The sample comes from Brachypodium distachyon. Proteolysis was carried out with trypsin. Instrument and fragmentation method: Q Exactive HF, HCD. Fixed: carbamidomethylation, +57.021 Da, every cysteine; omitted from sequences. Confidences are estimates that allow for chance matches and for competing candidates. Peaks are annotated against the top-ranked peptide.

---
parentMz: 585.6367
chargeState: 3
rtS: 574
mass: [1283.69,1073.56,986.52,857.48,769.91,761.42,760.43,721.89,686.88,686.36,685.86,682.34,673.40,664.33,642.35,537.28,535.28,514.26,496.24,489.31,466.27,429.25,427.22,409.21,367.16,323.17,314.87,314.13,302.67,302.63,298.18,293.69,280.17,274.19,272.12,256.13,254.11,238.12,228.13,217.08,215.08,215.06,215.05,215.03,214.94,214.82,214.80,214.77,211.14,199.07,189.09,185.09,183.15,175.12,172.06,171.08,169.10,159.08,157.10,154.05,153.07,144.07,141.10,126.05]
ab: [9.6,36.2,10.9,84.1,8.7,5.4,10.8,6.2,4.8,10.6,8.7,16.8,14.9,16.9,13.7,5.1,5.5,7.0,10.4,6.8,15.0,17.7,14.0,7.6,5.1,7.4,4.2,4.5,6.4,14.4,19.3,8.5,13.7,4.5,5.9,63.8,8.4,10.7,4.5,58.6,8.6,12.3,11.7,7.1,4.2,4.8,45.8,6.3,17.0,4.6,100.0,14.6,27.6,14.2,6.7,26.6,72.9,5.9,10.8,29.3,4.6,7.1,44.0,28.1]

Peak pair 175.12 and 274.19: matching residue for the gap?
A gap of 99.07 fits valine (V), residue mass 99.07.

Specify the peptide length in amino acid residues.
Length: 17 residues.

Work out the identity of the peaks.
141.10 -> PA-CO internal; 157.10 -> SP-CO internal; 159.08 -> AS internal; 169.10 -> PA internal; 175.12 -> y1; 183.15 -> PI-CO internal; 185.09 -> SP internal; 189.09 -> a2; 199.07 -> b2-H2O; 211.14 -> PI internal; 217.08 -> b2; 238.12 -> PAS-H2O internal; 254.11 -> PSS-H2O internal; 256.13 -> PAS internal; 272.12 -> PSS internal; 274.19 -> y2; 280.17 -> SPI-H2O internal; 293.69 -> y5++; 298.18 -> SPI internal; 314.13 -> b3; 367.16 -> b4-H2O; 427.22 -> PISE internal; 429.25 -> y8++; 466.27 -> PASPI internal; 489.31 -> y4; 537.28 -> y10++; 642.35 -> y12++; 664.33 -> b7-H2O; 673.40 -> y6; 682.34 -> b7; 685.86 -> y13++; 686.36 -> y13++ 13C; 760.43 -> y7; 769.91 -> y15++; 857.48 -> y8; 986.52 -> y9; 1073.56 -> y10; 1283.69 -> y12

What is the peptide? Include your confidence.
SEPASPISEPSSPSKVR
Posterior probability: 99%
Other candidates: nothing close

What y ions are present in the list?
y1, y2, y4, y5, y6, y7, y8, y9, y10, y12, y13 and y15.

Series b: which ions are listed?
b2, b3 and b7.

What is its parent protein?
Uncharacterized protein (LOC100827723, I1IQE0), residues 84 to 100.